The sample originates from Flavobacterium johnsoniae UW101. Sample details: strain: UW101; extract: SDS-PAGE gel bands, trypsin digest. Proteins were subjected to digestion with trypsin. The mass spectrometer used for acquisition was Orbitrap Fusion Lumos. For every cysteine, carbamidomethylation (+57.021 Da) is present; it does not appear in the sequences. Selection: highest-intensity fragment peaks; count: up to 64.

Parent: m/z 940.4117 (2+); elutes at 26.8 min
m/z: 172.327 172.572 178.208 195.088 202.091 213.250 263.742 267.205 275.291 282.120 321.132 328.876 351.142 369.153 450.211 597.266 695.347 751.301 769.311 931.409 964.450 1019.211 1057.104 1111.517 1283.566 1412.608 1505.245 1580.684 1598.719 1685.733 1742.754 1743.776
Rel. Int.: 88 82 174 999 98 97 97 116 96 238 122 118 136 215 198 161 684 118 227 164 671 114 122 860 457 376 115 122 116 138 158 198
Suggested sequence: HGSSVEGDFPGDNSVGYR (0.99)
PTMs: none
Formula: C79H114N24O30
Error: -2.4 ppm
Explained intensity: 77%
Cleavages seen: 9 of 17
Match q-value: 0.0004
Taxon: Flavobacterium johnsoniae
Precursor neutral mass: 1878.809 Da
Termini: one end was not made by the enzyme
Order not shown by the fragments: G7-D8, P10-D12, N13-R18
Fragment matches: 695.347 -> y_6; 964.450 -> y_9; 1111.517 -> y_10; 1283.566 -> y_12; 1412.608 -> y_13; 1598.719 -> y_15; 1685.733 -> y_16; 1742.754 -> y_17; 195.088 -> b_2; 282.120 -> b_3; 369.153 -> b_4; 597.266 -> b_6; 769.311 -> b_8; 351.142 -> b_4-H2O; 450.211 -> b_5-H2O; 751.301 -> b_8-H2O; 931.409 -> prec-H2O(2+)